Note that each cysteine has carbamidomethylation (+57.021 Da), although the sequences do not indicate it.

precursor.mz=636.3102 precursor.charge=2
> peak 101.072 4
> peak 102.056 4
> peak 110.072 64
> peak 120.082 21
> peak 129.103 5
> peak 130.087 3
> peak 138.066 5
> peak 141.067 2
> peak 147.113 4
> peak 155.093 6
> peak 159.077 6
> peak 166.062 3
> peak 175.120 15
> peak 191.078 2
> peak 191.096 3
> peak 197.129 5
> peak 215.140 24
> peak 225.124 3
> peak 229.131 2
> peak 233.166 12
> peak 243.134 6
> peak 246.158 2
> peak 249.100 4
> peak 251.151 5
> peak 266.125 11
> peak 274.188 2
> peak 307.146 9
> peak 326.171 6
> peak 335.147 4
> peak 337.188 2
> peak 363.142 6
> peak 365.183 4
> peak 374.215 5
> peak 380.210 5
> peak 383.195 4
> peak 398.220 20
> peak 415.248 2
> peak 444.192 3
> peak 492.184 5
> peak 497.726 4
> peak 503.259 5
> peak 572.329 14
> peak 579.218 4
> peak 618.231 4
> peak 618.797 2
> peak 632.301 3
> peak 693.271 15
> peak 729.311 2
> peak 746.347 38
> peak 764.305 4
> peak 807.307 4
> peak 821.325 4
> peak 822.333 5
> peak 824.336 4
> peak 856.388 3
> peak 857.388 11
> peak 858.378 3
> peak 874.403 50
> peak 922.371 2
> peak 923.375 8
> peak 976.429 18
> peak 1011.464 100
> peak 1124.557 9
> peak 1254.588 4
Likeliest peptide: FLHQNEEQAR
Confidence: 99%
Other possibilities: -
PTMs: none
Elemental formula: C54H82N18O18
Calculated monoisotopic mass: 1270.6054 Da
Error: +0.3 ppm
Bond coverage: 9 of 9
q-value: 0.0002
Organism: Streptomyces rimosus
Residues whose order the peaks leave open: none
Ion assignments:
1011.464 → y8+
110.072 → imm. H
874.403 → y7+
746.347 → y6+
120.082 → imm. F
398.220 → b3+
175.120 → y1+
233.166 → a2+
266.125 → int. HQ
1124.557 → y9+
380.210 → b3-H2O+
251.151 → int. LH
374.215 → y3+
503.259 → y4+
102.056 → imm. E
497.726 → y8-NH3++
101.072 → imm. Q
856.388 → y7-H2O+
632.301 → y5+
246.158 → y2+
229.131 → y2-NH3+

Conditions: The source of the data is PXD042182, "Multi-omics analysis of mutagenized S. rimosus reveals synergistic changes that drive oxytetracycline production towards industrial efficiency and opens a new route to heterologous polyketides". The sample was obtained from Streptomyces rimosus subsp. rimosus. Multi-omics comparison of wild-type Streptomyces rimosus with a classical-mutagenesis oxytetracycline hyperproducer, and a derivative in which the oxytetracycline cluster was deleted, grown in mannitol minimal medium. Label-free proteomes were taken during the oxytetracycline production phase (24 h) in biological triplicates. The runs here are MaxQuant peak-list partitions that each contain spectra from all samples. Conditions of this sample: material: cells. The protease used was trypsin. The instrument used was Q Exactive HF. Fragment m/z values are singly charged equivalents where a charge could be assigned, and as recorded otherwise.